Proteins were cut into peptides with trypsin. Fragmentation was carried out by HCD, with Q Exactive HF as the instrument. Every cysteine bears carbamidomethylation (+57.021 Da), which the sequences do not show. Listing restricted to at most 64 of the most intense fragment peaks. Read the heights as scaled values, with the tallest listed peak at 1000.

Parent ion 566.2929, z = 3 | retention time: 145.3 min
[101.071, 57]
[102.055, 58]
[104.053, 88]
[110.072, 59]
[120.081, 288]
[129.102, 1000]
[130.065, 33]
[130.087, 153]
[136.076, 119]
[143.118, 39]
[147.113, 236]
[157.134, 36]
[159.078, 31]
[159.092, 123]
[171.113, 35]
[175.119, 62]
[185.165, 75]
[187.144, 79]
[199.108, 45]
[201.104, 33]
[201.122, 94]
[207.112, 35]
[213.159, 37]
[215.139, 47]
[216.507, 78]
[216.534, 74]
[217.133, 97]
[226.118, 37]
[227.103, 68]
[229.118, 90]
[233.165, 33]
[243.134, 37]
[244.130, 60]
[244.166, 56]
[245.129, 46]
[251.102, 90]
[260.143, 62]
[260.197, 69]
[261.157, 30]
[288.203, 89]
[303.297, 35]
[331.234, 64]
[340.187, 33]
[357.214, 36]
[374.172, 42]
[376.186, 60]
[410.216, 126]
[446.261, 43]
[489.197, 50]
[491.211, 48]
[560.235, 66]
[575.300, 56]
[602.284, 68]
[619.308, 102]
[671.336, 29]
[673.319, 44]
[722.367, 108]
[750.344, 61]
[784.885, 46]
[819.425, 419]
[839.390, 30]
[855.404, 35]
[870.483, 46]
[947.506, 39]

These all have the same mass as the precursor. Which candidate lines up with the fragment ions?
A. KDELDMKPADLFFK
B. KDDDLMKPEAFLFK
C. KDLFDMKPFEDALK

The answer is KDLFDMKPFEDALK, option C. Ion types: b and y; matched: 3 for A, 3 for B and 13 for C.

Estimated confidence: firm
Fragment matches:
mz,ion
102.06,imm. E
104.05,imm. M
120.08,imm. F
129.10,y1-18
130.09,y1-17
147.11,y1
226.12,b2-18
227.10,b2-17
244.13,b2
260.20,y2
331.23,y3
340.19,b3-17
357.21,b3
374.17,PFE internal
376.19,DLF internal
410.22,y7(2+)
446.26,y4
489.20,PFED internal
491.21,DLFD internal
560.24,PFEDA internal
575.30,y5
602.28,b5-17
619.31,b5
673.32,PFEDAL internal
722.37,y6
750.34,b6
784.89,y13(2+)
819.43,y7